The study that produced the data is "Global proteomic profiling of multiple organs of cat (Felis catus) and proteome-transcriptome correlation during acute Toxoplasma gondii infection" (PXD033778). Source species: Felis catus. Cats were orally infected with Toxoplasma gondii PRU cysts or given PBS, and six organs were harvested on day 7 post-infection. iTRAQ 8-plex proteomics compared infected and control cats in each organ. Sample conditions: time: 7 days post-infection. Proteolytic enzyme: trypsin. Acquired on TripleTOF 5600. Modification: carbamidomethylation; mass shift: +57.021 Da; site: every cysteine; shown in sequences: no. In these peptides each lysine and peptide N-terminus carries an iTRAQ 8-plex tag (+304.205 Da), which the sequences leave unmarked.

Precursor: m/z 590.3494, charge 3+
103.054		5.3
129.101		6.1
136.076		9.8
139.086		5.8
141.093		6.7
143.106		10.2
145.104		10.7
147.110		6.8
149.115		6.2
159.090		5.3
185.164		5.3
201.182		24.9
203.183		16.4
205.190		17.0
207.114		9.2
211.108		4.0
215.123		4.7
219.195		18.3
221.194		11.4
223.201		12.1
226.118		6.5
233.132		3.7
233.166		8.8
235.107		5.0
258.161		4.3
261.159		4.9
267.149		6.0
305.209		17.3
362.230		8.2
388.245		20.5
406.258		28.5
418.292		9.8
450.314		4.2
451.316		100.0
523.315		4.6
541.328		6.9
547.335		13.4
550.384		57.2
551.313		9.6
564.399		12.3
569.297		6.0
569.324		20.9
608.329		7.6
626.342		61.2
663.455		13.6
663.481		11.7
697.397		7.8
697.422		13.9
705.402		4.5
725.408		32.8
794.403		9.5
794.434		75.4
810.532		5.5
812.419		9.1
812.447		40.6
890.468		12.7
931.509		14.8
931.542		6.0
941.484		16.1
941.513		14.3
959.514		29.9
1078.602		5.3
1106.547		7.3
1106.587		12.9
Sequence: TYGVSFFLVK
Chance of being right: 99%
Alternative assignments: none
Mods: only the fixed ones; Calculated monoisotopic mass: 1768.0385 Da; Precursor error: -6.8 ppm; Intensity explained: 60%; Bond coverage: 9 of 9; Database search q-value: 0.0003
What each peak is: y1 451.316; y2 550.384; y3 663.481; y4 810.532; b1 406.258; b2 569.324; b3 626.342; b4 725.408; b5 812.447; b6 959.514; b7 1106.587; b2-H2O 551.313; b3-H2O 608.329; b5-H2O 794.434; b6-H2O 941.513; a2 541.328; a6 931.509; int SF-CO 207.114; int FL-CO 233.166; int SF 235.107; int FL 261.159; Y immonium 136.076; tag ion 305.209